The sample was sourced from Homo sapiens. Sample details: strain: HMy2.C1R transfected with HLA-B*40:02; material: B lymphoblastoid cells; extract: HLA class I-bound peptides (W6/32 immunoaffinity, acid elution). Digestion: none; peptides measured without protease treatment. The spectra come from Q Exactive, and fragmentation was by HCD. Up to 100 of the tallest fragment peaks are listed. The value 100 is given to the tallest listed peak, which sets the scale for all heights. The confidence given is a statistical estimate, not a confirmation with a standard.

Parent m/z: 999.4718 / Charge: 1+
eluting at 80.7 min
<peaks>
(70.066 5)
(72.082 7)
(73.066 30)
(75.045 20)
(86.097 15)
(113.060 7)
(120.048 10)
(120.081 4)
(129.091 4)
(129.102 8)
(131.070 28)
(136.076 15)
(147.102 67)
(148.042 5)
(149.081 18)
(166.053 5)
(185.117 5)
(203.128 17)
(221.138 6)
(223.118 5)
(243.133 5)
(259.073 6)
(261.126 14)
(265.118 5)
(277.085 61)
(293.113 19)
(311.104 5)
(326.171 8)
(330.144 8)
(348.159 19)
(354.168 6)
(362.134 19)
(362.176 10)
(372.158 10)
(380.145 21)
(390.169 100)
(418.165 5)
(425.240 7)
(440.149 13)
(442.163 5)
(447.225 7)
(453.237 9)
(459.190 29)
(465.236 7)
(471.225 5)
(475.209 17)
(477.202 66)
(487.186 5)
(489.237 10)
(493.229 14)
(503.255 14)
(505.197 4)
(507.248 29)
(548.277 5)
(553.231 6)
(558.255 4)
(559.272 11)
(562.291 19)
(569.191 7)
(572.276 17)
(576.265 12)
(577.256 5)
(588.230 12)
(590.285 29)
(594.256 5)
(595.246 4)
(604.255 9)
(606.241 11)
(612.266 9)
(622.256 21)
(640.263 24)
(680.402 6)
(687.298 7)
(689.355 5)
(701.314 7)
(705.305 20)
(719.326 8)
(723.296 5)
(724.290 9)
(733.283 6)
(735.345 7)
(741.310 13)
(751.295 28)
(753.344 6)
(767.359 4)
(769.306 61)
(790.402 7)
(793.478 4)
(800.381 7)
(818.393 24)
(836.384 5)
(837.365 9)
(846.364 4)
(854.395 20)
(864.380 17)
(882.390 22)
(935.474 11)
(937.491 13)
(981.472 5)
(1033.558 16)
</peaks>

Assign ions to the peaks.
507.248 y4
293.113 b2 +YE
380.145 b3 +S
493.229 b4 +L
640.263 b5 +M[Oxidation]
769.306 b6 +E
882.390 b7 +I
489.237 y4-H2O
689.355 y6-H2O
818.393 y7-H2O
576.265 b5-CH4SO
622.256 b5-H2O
705.305 b6-CH4SO
751.295 b6-H2O
864.380 b7-H2O
265.118 a2
465.236 a4
612.266 a5
741.310 a6
854.395 a7
935.474 precursor-CH4SO
348.159 int. SLM[Oxidation]
372.158 int. LM[Oxidation]E-H2O
390.169 int. LM[Oxidation]E
477.202 int. ESLM[Oxidation]
503.255 int. LM[Oxidation]EI
72.082 Imm-V
86.097 Imm-L/I
136.076 Imm-Y

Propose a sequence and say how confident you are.
YESLM[Oxidation]EIV
Confidence: 0.99
Lower-ranked matches: n/a

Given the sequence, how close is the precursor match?
Calculation gives m/z 999.4703, hence an error of +1.5 ppm.